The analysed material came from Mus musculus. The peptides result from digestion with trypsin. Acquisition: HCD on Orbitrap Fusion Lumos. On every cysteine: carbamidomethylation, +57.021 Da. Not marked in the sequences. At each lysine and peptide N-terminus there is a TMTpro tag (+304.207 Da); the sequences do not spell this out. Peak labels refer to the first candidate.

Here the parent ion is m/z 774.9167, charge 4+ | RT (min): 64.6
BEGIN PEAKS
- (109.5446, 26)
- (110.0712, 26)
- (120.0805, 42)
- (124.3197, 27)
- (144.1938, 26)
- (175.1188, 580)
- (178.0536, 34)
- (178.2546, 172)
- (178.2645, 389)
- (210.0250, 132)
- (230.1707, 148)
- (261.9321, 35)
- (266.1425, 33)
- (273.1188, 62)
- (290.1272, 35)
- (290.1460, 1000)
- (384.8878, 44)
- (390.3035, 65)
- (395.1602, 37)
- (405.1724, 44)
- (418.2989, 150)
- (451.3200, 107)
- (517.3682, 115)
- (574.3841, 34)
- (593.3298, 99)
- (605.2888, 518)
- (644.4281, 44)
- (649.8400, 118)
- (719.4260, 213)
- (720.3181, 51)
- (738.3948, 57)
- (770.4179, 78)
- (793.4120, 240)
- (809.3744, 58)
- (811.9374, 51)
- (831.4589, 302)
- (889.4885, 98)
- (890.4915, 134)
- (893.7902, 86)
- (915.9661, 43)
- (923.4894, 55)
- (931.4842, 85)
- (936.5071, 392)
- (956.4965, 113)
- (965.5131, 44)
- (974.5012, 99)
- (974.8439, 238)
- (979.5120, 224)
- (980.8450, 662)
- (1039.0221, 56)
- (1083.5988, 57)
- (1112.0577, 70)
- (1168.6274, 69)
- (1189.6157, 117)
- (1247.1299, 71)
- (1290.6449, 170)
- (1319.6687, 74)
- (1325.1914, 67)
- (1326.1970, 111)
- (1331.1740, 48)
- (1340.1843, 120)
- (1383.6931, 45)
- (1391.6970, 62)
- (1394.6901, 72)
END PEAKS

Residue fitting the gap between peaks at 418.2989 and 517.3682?
The spacing of 99.0693 matches valine (V), whose residue mass is 99.0684.

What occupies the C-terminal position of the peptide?
R, arginine.

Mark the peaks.
175.1188: y1 | 290.1460: y2 | 405.1724: y3 | 605.2888: y5 | 720.3181: y6 | 889.4885: y12++ | 593.3298: y12+++ | 1189.6157: y18++ | 793.4120: y18+++ | 1247.1299: y19++ | 1290.6449: y20++ | 1340.1843: y21++ | 893.7902: y21+++ | 418.2989: b1 | 517.3682: b2 | 719.4260: b4 | 890.4915: b6 | 1319.6687: b10 | 738.3948: b11++ | 923.4894: b14++ | 831.4589: b17+++ | 936.5071: b20+++ | 974.8439: b21+++ | 273.1188: y2-NH3 | 1039.0221: y15-NH3++ | 1331.1740: y21-H2O++ | 390.3035: a1 | 770.4179: precursor-H2O++++

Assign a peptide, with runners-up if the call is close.
* LVSDGNINSDRIQEKVDSIDDR: high

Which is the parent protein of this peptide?
Spectrin beta chain, non-erythrocytic 1 (Sptbn1, Q62261), residues 1235 to 1256.

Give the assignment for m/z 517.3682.
Assignment for m/z 517.3682: b2, i.e. the first 2 residues (LV), charge 1+.

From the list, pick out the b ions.
b1, b2, b4, b6, b10, b11, b14, b17, b20 and b21.

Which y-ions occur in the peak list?
y1, y2, y3, y5, y6, y12, y18, y19, y20 and y21.